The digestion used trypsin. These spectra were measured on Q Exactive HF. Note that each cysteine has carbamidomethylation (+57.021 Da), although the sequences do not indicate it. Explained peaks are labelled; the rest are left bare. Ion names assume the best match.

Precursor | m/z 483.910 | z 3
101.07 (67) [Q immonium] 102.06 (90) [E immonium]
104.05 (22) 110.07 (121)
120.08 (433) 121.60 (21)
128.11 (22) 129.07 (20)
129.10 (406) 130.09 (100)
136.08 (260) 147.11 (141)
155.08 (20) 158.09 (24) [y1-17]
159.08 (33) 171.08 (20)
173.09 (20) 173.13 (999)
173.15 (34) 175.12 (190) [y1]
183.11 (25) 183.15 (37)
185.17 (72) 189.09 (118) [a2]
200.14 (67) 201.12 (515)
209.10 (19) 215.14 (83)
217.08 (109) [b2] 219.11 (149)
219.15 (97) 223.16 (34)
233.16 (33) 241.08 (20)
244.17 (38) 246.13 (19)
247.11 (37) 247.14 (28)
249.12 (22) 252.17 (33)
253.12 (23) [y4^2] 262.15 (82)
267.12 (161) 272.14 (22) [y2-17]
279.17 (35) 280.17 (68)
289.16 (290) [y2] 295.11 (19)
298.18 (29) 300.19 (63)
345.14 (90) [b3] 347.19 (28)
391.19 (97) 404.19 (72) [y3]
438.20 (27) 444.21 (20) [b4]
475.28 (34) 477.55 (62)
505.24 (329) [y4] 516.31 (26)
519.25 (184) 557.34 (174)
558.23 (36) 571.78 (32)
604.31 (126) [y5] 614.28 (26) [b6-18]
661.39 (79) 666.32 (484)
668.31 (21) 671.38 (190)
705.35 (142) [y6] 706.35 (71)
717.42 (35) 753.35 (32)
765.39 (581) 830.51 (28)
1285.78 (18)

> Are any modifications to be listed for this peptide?
None to report.

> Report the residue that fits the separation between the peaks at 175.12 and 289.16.
Observed 114.04, residue mass 114.04, matched to asparagine (N).

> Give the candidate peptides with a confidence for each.
SEQVSTLTVTDNR (99%)

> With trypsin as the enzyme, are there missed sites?
No site was missed.